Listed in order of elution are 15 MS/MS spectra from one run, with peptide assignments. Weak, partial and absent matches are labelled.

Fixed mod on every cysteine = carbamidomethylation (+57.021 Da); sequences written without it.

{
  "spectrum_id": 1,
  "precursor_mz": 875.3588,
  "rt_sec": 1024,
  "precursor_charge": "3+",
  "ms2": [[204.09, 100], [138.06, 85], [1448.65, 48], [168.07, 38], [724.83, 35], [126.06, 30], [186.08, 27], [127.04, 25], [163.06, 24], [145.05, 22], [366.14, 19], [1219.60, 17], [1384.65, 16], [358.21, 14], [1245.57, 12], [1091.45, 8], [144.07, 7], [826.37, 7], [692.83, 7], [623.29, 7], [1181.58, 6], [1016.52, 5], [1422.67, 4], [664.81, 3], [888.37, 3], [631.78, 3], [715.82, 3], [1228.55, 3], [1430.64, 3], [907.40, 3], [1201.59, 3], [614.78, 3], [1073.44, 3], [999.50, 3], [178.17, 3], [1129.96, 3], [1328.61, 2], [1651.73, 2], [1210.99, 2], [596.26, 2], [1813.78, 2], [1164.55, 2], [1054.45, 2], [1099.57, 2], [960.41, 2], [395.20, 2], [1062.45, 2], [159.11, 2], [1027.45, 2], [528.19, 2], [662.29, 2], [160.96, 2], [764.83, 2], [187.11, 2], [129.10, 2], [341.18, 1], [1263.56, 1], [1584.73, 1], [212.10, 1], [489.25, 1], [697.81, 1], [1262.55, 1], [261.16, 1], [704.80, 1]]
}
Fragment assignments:
- y2 +NK, 261.16
- y3 +P, 358.21
- y4 +M, 489.25
- b2 +SV, 187.11
- b4 +AH, 395.20
- b8, 888.37
- y1-H2O, 129.10
- y3-NH3, 341.18
- a2, 159.11
- HexNAc fragment, 138.06
- HexNAc fragment, 144.07
- HexNAc-2H2O, 168.07
- HexNAc-H2O, 186.08
- HexNAc, 204.09
- HexHexNAc, 366.14
- Hex2HexNAc, 528.19
- Y0^2, 623.29
- Y1^2, 724.83
- Y2^2, 826.37
- Y3^2, 907.40
- Y0, 1245.57
- Y1, 1448.65
- Y2, 1651.73
- Y3, 1813.78
- internal-PN, 212.10
Proposed peptides:
* SVAHN[Glycan:HexNAc2Hex6]M[Oxidation]TMPNK - strong
Chemical formula: C102H170N18O57S2; Share of listed intensity explained: 65%; Order taken from the database: S1-V2, A3-H4, N5-T7, N10-K11

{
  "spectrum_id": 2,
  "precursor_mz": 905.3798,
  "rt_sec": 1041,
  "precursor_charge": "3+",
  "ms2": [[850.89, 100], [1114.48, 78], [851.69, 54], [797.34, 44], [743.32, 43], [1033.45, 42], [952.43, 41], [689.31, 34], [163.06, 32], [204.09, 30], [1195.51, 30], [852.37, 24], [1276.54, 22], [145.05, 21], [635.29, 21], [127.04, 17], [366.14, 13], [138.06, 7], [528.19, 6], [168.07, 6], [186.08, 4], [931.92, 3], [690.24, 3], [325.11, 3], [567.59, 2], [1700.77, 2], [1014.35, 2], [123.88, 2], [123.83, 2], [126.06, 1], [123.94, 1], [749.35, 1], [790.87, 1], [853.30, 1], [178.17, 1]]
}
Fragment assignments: no assignments
Proposed peptides: not identified

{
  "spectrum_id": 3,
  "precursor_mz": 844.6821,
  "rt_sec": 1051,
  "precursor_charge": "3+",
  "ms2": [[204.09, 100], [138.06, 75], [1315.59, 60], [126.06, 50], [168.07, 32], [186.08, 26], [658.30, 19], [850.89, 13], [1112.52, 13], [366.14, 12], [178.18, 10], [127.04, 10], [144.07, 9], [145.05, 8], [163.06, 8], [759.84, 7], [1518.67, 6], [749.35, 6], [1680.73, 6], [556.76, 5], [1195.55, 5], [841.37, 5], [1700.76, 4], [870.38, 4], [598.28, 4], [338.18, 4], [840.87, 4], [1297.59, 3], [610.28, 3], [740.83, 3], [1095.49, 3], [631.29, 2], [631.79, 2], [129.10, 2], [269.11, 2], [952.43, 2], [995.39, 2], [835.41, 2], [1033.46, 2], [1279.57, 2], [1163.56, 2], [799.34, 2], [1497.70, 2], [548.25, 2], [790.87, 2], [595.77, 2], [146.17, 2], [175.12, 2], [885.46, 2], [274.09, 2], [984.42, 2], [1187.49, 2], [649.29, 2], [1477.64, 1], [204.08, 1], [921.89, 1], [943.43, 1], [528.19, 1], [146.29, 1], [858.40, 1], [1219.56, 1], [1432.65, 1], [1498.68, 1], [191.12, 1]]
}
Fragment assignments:
- y1 +R, 175.12
- y2 +Y, 338.18
- y6, 799.34
- y7 +A, 870.38
- y8 +N, 984.42
- HexNAc fragment, 138.06
- HexNAc fragment, 144.07
- HexNAc-2H2O, 168.07
- HexNAc-H2O, 186.08
- HexNAc, 204.09
- HexHexNAc, 366.14
- Hex2HexNAc, 528.19
- Y0^2, 556.76
- Y1^2, 658.30
- Y2^2, 759.84
- Y3^2, 840.87
- Y4^2, 921.89
- Y0, 1112.52
- Y1, 1315.59
- Y2, 1518.67
- Y3, 1680.73
- Y3^2 iso1, 841.37
Proposed peptides:
* KN[Glycan:HexNAc3Hex5]ASNMEYR - strong
Chemical formula: C99H162N18O56S; Share of listed intensity explained: 69%; Order taken from the database: S4-E7

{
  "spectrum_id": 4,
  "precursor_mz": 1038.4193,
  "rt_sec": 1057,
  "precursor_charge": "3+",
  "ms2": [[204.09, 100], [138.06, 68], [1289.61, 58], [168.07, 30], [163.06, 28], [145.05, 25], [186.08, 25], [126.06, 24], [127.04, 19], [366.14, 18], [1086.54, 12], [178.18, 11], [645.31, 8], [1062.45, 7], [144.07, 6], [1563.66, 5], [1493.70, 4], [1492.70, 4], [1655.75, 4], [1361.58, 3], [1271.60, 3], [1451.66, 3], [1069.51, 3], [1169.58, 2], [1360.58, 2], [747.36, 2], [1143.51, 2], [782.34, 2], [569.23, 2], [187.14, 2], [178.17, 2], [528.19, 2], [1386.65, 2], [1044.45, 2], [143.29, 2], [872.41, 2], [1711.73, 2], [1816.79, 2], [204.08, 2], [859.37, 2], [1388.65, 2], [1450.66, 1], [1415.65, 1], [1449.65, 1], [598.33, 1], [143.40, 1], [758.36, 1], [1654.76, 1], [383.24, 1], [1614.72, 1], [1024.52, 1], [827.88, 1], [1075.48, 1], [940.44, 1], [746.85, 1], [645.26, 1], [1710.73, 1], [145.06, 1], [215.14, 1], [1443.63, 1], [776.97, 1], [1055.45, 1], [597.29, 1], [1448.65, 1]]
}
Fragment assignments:
- y3 +HVK, 383.24
- y6 +SGA, 598.33
- y7 +C, 758.36
- y8 +N, 872.41
- b2 +TL, 215.14
- b9, 940.44
- a2, 187.14
- HexNAc fragment, 138.06
- HexNAc fragment, 144.07
- HexNAc-2H2O, 168.07
- HexNAc-H2O, 186.08
- HexNAc, 204.09
- HexHexNAc, 366.14
- Hex2HexNAc, 528.19
- Y1^2, 645.31
- Y2^2, 746.85
- Y3^2, 827.88
- Y0, 1086.54
- Y1, 1289.61
- Y2, 1492.70
- Y3, 1654.76
- Y4, 1816.79
- Y2^2 iso1, 747.36
- Y2 iso1, 1493.70
Proposed peptides:
* TLN[Glycan:HexNAc2Hex10]CSGAHVK - strong
Chemical formula: C120H201N17O75S; Share of listed intensity explained: 66%; Source protein: Disintegrin and metalloproteinase domain-containing protein 22 (Adam22, Q9R1V6); Order taken from the database: T1-L2, S5-A7, H8-V9

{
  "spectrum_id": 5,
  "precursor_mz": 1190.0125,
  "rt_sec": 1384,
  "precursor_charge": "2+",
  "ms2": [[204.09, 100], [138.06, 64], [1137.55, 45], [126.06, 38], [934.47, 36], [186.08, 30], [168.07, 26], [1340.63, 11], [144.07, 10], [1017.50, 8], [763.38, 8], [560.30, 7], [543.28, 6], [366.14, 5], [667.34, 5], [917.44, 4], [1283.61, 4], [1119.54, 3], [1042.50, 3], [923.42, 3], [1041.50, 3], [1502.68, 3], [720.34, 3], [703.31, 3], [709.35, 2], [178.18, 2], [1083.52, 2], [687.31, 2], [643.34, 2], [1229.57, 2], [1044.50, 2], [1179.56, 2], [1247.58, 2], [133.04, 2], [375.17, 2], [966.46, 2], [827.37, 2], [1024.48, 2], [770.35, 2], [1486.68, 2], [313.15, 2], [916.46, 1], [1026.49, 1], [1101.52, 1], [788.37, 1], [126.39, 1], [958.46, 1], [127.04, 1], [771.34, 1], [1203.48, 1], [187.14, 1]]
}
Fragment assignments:
- y5, 560.30
- y6 +C, 720.34
- b3 +TLC, 375.17
- b6 +PNT, 687.31
- b7 +T, 788.37
- y5-NH3, 543.28
- y6-NH3, 703.31
- b7-H2O, 770.35
- a2, 187.14
- HexNAc fragment, 138.06
- HexNAc fragment, 144.07
- HexNAc-2H2O, 168.07
- HexNAc-H2O, 186.08
- HexNAc, 204.09
- HexHexNAc, 366.14
- Y0, 934.47
- Y1, 1137.55
- Y1+Fuc, 1283.61
- Y2, 1340.63
- Y2+Fuc, 1486.68
- Y3, 1502.68
- internal-PNT, 313.15
- imm(C(cam)), 133.04
Proposed peptides:
* TLCPNTTK carrying about 1445 Da of N-glycan of unsettled composition - strong

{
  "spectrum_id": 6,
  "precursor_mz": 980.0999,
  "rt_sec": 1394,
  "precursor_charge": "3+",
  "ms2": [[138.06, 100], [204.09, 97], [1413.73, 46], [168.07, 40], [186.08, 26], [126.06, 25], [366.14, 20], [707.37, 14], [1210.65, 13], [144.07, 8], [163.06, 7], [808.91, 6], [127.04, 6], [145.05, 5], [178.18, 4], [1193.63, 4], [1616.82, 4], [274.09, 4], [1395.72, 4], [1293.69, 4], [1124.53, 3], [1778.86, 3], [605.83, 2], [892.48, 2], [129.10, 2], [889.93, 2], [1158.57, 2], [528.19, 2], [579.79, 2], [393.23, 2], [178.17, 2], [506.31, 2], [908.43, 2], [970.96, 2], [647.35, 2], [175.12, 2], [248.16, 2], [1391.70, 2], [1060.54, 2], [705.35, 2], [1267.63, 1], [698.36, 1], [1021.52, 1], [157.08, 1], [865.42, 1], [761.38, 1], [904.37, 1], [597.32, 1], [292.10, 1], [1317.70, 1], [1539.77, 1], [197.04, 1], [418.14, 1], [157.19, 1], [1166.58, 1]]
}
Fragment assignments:
- y2 +TK, 248.16
- y6, 705.35
- b4, 393.23
- b5 +I, 506.31
- a2, 129.10
- HexNAc fragment, 138.06
- HexNAc fragment, 144.07
- HexNAc-2H2O, 168.07
- HexNAc-H2O, 186.08
- HexNAc, 204.09
- HexHexNAc, 366.14
- Hex2HexNAc, 528.19
- Y0^2, 605.83
- Y1^2, 707.37
- Y2^2, 808.91
- Y3^2, 889.93
- Y4^2, 970.96
- Y0, 1210.65
- Y1, 1413.73
- Y2, 1616.82
- Y3, 1778.86
Proposed peptides:
* VGVHINNTQTK with an N-glycan of about 1728 Da, composition not settled - strong

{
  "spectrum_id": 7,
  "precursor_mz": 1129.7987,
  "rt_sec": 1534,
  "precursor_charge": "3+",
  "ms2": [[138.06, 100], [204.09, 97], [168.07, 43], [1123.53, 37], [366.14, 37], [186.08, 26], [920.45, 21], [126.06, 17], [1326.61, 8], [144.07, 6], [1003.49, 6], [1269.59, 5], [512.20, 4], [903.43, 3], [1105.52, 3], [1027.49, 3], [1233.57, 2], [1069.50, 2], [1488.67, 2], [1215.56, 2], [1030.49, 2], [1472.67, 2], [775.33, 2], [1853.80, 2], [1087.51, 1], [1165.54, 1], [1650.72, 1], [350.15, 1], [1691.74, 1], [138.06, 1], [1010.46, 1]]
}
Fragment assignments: no assignments
Proposed peptides: no reliable match

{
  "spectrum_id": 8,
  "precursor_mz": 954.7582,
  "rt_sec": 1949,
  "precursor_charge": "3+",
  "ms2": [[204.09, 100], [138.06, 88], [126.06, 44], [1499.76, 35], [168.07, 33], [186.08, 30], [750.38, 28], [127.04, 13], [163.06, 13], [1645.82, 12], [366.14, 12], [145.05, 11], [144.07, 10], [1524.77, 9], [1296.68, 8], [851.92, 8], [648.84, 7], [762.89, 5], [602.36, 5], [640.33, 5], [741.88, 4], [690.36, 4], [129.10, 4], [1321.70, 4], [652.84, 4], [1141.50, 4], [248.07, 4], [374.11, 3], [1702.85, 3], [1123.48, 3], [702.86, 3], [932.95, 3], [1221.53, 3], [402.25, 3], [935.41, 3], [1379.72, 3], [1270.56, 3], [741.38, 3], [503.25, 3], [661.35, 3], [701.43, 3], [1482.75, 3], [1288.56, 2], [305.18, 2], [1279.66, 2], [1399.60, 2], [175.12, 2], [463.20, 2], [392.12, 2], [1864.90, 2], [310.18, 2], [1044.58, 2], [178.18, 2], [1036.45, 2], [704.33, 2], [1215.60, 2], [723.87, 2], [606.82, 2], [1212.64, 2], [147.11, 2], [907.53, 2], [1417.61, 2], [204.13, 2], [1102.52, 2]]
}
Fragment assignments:
- y1 +R, 175.12
- y3 +VQ, 402.25
- y5 +TV, 602.36
- y6 +V, 701.43
- HexNAc fragment, 138.06
- HexNAc fragment, 144.07
- HexNAc-2H2O, 168.07
- HexNAc-H2O, 186.08
- HexNAc, 204.09
- HexHexNAc, 366.14
- Y0^2, 648.84
- Y1^2, 750.38
- Y2^2, 851.92
- Y3^2, 932.95
- Y0, 1296.68
- Y1, 1499.76
- Y1+Fuc, 1645.82
- Y2, 1702.85
- Y3, 1864.90
Proposed peptides:
* WTGHN[Glycan:HexNAc3Hex5Fuc1]VTVVQR - strong
Chemical formula: C117H188N22O60; Share of listed intensity explained: 66%; Order taken from the database: W1-N5, T7-V8, V9-Q10

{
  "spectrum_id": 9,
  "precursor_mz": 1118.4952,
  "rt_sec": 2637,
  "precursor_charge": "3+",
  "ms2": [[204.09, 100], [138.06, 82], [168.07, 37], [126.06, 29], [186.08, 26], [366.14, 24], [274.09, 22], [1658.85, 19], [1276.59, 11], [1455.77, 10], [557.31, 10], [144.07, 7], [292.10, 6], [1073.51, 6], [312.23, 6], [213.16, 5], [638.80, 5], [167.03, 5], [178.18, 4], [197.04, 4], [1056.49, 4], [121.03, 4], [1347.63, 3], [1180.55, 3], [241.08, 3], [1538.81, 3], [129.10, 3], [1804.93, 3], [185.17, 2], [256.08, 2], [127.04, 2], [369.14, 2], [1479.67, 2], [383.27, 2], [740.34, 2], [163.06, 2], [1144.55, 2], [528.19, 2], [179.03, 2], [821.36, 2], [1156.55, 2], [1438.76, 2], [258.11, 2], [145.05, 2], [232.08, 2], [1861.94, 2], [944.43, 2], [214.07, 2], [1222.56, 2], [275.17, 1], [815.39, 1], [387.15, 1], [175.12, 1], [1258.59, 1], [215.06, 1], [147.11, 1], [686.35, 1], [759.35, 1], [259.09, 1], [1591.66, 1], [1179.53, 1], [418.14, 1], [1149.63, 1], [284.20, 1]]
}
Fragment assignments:
- y1 +K, 147.11
- y10, 1073.51
- y11 +A, 1144.55
- b2 +VL, 213.16
- b3 +V, 312.23
- b4 +A, 383.27
- y1-H2O, 129.10
- y10-NH3, 1056.49
- a2, 185.17
- HexNAc fragment, 138.06
- HexNAc fragment, 144.07
- HexNAc-2H2O, 168.07
- HexNAc-H2O, 186.08
- HexNAc, 204.09
- NeuAc-H2O, 274.09
- NeuAc, 292.10
- HexHexNAc, 366.14
- Hex2HexNAc, 528.19
- Y0, 1455.77
- Y1, 1658.85
- Y2, 1861.94
- internal-EE-H2O, 241.08
- internal-EE, 259.09
- internal-LVA, 284.20
Proposed peptides:
* VLVAPPSEEAN[Glycan:HexNAc4Hex4Fuc1NeuAc1]TTK - strong
Chemical formula: C136H225N21O75; Share of listed intensity explained: 75%; Source protein: Excitatory amino acid transporter 2 (Slc1a2, P43006); Order taken from the database: V1-L2, P5-T13

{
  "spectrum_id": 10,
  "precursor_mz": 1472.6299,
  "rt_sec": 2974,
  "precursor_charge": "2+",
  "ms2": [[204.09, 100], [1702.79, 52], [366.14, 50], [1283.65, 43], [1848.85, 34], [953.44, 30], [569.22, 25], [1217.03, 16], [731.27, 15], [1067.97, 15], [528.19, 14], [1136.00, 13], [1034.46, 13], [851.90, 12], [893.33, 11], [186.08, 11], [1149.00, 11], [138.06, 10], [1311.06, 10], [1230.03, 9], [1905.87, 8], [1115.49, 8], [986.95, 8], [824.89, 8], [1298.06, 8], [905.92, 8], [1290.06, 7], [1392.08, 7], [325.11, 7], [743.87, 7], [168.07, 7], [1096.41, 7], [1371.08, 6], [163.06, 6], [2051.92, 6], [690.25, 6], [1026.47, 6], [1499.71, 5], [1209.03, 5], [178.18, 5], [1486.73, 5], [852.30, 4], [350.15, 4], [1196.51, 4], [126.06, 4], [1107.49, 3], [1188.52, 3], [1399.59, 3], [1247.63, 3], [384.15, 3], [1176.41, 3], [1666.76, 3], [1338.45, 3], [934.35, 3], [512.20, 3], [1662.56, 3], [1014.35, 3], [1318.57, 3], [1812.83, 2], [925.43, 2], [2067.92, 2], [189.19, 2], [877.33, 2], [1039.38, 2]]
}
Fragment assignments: no assignments
Proposed peptides: none found

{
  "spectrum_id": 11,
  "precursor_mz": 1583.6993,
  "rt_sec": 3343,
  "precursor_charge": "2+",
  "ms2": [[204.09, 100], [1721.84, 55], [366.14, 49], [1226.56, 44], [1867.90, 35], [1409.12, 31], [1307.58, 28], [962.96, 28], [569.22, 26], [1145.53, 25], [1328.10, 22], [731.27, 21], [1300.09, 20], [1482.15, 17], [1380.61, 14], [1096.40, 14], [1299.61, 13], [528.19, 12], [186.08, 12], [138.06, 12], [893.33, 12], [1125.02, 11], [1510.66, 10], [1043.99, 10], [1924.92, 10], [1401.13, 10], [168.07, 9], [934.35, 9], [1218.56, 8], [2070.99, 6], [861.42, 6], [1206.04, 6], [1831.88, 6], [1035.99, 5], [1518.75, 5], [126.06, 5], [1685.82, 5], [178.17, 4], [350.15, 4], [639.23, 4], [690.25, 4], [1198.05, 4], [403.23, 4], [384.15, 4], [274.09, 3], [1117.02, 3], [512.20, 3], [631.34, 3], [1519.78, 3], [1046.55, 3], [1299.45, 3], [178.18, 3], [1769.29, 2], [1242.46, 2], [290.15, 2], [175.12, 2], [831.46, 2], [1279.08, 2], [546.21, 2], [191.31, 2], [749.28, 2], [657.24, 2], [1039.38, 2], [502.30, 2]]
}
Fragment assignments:
- y1 +R, 175.12
- y2 +D, 290.15
- y3 +L, 403.23
- y4 +V, 502.30
- y5 +E, 631.34
- y7 +SI, 831.46
- y9 +SQ, 1046.55
- HexNAc fragment, 138.06
- HexNAc-2H2O, 168.07
- HexNAc-H2O, 186.08
- HexNAc, 204.09
- HexHexNAc, 366.14
- HexHexNAcFuc, 512.20
- Hex2HexNAc, 528.19
- Y1^2, 861.42
- Y2^2, 962.96
- Y2+Fuc^2, 1035.99
- Y3^2, 1043.99
- Y4^2, 1125.02
- Y5^2, 1206.04
- Y0, 1518.75
- Y1, 1721.84
- Y1+Fuc, 1867.90
- Y2, 1924.92
- Y2+Fuc, 2070.99
Proposed peptides:
* VQNMSQSIEVLDR, glycosylated (about 1648 Da of glycan, composition uncertain) - strong

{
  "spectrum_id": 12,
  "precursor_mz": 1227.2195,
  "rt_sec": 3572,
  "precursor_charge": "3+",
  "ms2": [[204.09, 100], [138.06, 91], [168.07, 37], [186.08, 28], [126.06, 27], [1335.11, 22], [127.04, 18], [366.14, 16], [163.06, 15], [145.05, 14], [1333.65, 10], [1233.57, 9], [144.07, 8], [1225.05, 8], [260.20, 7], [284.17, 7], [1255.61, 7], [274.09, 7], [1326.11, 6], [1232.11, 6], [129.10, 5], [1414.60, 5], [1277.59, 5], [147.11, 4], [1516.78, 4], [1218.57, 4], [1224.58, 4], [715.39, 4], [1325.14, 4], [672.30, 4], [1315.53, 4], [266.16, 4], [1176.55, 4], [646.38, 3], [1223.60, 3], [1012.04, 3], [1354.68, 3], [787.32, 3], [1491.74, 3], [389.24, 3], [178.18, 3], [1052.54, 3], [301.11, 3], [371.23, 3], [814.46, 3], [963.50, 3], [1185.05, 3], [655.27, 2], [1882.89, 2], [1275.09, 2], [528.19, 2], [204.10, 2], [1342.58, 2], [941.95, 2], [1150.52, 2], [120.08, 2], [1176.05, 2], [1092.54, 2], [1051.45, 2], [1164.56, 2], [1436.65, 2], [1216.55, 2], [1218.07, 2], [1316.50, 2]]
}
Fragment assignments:
- y1 +K, 147.11
- y2 +H, 284.17
- y6, 715.39
- y7 +V, 814.46
- y14, 1516.78
- y1-H2O, 129.10
- y2-H2O, 266.16
- HexNAc fragment, 138.06
- HexNAc fragment, 144.07
- HexNAc-2H2O, 168.07
- HexNAc-H2O, 186.08
- HexNAc, 204.09
- HexHexNAc, 366.14
- Hex2HexNAc, 528.19
- Y0^2, 1232.11
- Y1^2, 1333.65
- internal-GTLV, 371.23
- imm(F), 120.08
Proposed peptides:
* FQNSSFHVNSETGTLVFNAVHK carrying about 1216 Da of N-glycan of unsettled composition - strong

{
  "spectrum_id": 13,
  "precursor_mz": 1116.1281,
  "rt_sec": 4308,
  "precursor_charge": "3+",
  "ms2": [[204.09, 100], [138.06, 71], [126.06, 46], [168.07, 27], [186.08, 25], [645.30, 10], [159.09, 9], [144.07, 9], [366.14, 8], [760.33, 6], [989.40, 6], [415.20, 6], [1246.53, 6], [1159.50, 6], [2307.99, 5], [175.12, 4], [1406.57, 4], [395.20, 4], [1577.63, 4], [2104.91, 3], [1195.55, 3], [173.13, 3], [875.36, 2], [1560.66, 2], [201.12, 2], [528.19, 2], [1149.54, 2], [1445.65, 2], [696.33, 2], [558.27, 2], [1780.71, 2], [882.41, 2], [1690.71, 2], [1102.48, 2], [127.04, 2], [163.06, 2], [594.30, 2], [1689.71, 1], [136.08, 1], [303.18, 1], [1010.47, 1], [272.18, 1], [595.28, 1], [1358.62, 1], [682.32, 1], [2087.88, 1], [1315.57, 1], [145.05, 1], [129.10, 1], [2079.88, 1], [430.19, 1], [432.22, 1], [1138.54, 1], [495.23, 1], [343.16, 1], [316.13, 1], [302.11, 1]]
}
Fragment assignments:
- y1 +R, 175.12
- y3 +GY, 395.20
- y4 +Y, 558.27
- y5 +S, 645.30
- y6 +D, 760.33
- y7 +D, 875.36
- y8 +N, 989.40
- y9 +L, 1102.48
- y10 +G, 1159.50
- y11 +S, 1246.53
- y12 +C, 1406.57
- y14 +GN, 1577.63
- y15 +L, 1690.71
- b3 +LDW, 415.20
- b6-NH3, 682.32
- a2, 201.12
- HexNAc fragment, 138.06
- HexNAc fragment, 144.07
- HexNAc-2H2O, 168.07
- HexNAc-H2O, 186.08
- HexNAc, 204.09
- HexHexNAc, 366.14
- Hex2HexNAc, 528.19
- Y0, 2104.91
- Y1, 2307.99
- internal-DW, 302.11
- internal-LND, 343.16
- imm(Y), 136.08
- imm(W), 159.09
Proposed peptides:
* LDWLGNCSGLNDDSYGYR plus an N-glycan near 1241 Da; its composition is open - strong

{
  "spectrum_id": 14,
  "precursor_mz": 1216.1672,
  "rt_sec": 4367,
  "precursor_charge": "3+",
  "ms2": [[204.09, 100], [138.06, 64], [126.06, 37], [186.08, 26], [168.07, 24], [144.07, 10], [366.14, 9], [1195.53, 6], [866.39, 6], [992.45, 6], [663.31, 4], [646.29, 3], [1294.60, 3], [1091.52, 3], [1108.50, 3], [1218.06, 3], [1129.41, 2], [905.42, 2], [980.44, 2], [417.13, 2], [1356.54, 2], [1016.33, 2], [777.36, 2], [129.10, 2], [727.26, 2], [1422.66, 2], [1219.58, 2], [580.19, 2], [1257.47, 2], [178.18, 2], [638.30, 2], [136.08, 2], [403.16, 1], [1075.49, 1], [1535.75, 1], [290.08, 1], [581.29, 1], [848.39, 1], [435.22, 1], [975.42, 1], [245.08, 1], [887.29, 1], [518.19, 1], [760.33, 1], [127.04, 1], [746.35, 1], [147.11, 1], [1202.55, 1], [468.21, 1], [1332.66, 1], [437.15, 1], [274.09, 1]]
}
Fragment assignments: no assignments
Proposed peptides: unidentified

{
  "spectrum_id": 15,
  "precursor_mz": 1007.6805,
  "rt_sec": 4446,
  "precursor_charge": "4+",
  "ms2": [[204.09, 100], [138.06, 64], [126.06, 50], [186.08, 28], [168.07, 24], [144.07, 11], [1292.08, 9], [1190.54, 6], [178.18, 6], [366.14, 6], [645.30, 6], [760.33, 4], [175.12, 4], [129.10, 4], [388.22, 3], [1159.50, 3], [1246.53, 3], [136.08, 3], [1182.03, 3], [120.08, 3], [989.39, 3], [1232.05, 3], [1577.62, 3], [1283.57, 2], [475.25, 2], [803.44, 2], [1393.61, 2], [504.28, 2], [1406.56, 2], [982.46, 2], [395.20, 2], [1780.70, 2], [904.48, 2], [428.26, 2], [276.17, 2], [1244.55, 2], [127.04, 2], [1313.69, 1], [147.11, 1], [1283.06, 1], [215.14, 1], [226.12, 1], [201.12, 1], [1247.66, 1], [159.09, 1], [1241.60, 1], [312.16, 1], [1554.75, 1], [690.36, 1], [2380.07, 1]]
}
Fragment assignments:
- y1 +R, 175.12
- y3 +GY, 395.20
- y5 +SY, 645.30
- y6 +D, 760.33
- y8 +ND, 989.39
- y10 +GL, 1159.50
- y11 +S, 1246.53
- y12 +C, 1406.56
- y14 +GN, 1577.62
- b2 +FK, 276.17
- b4 +LD, 504.28
- b5 +W, 690.36
- b6 +L, 803.44
- HexNAc fragment, 138.06
- HexNAc fragment, 144.07
- HexNAc-2H2O, 168.07
- HexNAc-H2O, 186.08
- HexNAc, 204.09
- HexHexNAc, 366.14
- Y0^2, 1190.54
- Y1^2, 1292.08
- Y2^2, 1393.61
- Y0, 2380.07
- imm(F), 120.08
- imm(Y), 136.08
- imm(W), 159.09
Proposed peptides:
* FKLDWLGNCSGLNDDSYGYR with an N-glycan of about 1648 Da, composition not settled - strong

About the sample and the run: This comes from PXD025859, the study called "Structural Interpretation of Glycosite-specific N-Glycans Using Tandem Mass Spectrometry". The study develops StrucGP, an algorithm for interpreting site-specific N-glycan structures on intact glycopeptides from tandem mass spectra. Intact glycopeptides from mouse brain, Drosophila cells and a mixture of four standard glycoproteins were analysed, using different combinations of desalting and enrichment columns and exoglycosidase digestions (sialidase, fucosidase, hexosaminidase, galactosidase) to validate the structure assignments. Conditions of this sample: organism: Mus musculus; material: brain; treatment: untreated; extract: MAX glycopeptide enrichment. Digested with trypsin. The instrument in this experiment was Orbitrap Fusion Lumos; ions were fragmented by HCD.